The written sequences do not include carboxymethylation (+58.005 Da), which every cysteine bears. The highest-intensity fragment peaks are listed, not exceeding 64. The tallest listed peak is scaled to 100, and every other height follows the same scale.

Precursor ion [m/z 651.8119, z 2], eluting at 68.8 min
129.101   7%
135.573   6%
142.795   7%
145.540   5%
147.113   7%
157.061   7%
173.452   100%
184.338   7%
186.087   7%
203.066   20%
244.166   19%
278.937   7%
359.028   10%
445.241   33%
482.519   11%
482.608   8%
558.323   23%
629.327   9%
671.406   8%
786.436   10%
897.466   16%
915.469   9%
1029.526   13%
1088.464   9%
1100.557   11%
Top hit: SDANT(+27.99)DLIGGSPK (90%)
PTMs: formylation on T5
Elemental formula: C53H87N15O23
Monoisotopic mass: 1301.6099 Da
Backbone bonds with an ion: 8 of 12
Observed mass: 1301.609 Da
Residues the ladder does not order: S1-D2, N4-T5, G9-S11
Peak identities: y5 445.241, y6 558.323, b2 203.066, y2 244.166, y9-H2O 897.466, y10 1029.526, y11 1100.557, y8 786.436, y7 671.406, AN internal 186.087, y1-H2O 129.101, y1 147.113

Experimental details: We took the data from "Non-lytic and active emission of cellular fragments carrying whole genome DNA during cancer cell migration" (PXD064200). Source organism: Mus musculus. The protease used was trypsin. Run on Orbitrap Fusion.